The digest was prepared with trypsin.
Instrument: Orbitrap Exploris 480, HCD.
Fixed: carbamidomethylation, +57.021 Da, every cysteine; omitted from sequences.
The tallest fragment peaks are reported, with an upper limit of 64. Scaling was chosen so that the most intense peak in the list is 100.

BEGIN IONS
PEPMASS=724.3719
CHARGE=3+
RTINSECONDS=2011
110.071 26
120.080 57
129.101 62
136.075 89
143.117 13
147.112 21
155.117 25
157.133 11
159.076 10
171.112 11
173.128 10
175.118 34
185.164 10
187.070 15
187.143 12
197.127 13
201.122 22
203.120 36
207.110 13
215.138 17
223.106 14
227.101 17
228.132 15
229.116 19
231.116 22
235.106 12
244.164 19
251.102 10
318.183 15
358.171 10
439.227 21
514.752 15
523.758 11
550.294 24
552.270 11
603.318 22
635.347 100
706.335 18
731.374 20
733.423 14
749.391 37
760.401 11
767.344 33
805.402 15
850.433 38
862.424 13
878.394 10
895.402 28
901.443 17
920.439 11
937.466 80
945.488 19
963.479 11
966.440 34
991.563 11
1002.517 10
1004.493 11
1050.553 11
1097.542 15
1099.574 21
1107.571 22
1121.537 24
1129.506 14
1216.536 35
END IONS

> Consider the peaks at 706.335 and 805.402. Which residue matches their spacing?
Taking the difference yields 99.067, in agreement with valine (V), residue mass 99.068.

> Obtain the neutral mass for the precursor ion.
From (m/z − 1.00728) × 3 we get 2170.094 Da.

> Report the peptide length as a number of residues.
It has 20 residues.

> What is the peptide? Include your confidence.
1) FSDKIDVGTTGLSTNPVYTR 0.99

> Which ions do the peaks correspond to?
{"F immonium": 120.080, "Y immonium": 136.075, "internal GL-CO": 143.117, "internal GT": 159.076, "internal GL": 171.112, "internal LS-CO": 173.128, "y1": 175.118, "internal PV": 197.127, "internal LS": 201.122, "a2": 207.110, "internal ID": 229.116, "b2": 235.106, "y3": 439.227, "b10-H2O^2": 523.758, "b11-H2O^2": 552.270, "y5": 635.347, "b6": 706.335, "y6-H2O": 731.374, "y6": 749.391, "b7": 805.402, "y7": 850.433, "b8": 862.424, "y8-NH3": 920.439, "y8": 937.466, "b9": 963.479, "y9": 1050.553, "y10": 1107.571, "b11": 1121.537}

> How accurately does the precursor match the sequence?
The theoretical m/z is 724.3708, which gives an error of +1.5 ppm.

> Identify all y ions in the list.
y1, y3, y5, y6, y7, y8, y9 and y10.